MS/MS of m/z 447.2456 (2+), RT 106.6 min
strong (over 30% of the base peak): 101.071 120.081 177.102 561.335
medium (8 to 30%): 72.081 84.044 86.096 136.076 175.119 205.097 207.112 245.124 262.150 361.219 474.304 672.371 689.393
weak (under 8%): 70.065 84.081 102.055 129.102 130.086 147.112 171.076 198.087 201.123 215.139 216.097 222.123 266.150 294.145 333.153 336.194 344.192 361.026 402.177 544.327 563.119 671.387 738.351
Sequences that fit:
#1 GFQSLVSR	0.99
Formula: C39H64N12O12; Theoretical neutral mass: 892.4767 Da; Precursor mass error: -0.0 ppm; Explained intensity: 87%; Cleavages seen: 6 of 7; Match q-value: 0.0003; Neutral mass: 892.477 Da; Residues the ladder does not order: G1-F2
Peak identities: y1 175.119, y2 262.150, y3 361.219, y4 474.304, y5 561.335, y6 689.393, b2 205.097, b3 333.153, y2-NH3 245.124, y3-NH3 344.192, y6-H2O 671.387, y6-NH3 672.371, y6-H2O++ 336.194, b4-H2O 402.177, a2 177.102, int. QS-H2O 198.087, int. SL 201.123, int. QS 216.097, V immonium 72.081, Q-NH3 immonium 84.044, L/I immonium 86.096, Q immonium 101.071, F immonium 120.081

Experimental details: The study profiles the whole proteomes of 7 Helicobacter pylori strains by LC-MS/MS. It searches the data against a non-redundant tryptic peptide database built from 52 sequenced H. pylori genomes, so that strains without a sequenced genome can also be analysed. Strains are clustered by proteome profile and compared with genome-based clustering, and phosphorylation sites are identified. The sample: organism: Helicobacter pylori. For digestion, trypsin was used.